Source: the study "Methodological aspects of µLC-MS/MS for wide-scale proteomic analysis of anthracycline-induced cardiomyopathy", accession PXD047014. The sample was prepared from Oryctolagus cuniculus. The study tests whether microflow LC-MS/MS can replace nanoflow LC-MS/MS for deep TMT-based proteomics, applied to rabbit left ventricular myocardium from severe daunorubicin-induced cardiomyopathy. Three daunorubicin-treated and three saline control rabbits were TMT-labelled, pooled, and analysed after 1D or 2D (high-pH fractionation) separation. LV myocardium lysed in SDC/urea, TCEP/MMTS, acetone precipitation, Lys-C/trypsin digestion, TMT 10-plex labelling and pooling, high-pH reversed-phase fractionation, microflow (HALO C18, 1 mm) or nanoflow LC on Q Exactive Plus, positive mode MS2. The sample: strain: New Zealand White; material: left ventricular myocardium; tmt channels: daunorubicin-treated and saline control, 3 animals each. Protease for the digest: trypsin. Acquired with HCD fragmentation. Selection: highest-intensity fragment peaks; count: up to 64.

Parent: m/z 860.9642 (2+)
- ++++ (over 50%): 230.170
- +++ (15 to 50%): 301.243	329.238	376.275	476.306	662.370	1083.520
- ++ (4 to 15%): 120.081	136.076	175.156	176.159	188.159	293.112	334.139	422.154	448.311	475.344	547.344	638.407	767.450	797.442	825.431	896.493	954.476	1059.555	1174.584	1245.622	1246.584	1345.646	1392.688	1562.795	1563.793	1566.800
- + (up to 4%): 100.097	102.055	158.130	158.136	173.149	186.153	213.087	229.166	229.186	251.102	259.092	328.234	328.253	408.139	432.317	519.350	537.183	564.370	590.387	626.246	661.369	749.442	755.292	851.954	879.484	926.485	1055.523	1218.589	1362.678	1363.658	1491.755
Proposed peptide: (tmt)-VFADYEEYVK(tmt)
ID confidence: confident
Modifications: a TMT 6/10/11-plex tag on the N-terminus and a TMT 6/10/11-plex tag on K10
Precursor error: +0.8 ppm
Backbone bonds with an ion: 9 of 9
Source protein: Glycogen phosphorylase, muscle form (PYGM, P00489)
Observed mass: 1719.914 Da
Order not fixed by the main ion series: none
Marked peaks:
102.055,imm. E
120.081,imm. F
136.076,imm. Y
230.170,tag ion
259.092,int. EE
293.112,int. YE
301.243,a1
329.238,b1
334.139,int. FAD
376.275,y1
408.139,int. DYE
422.154,int. YEE
448.311,a2
475.344,y2
476.306,b2
519.350,a3
537.183,int. DYEE
547.344,b3
638.407,y3
662.370,b4
749.442,y4-H2O
767.450,y4
797.442,a5
825.431,b5
851.954,precursor-H2O^2
896.493,y5
926.485,a6
954.476,b6
1055.523,a7
1059.555,y6
1083.520,b7
1174.584,y7
1218.589,a8
1245.622,y8
1246.584,b8
1345.646,b9
1392.688,y9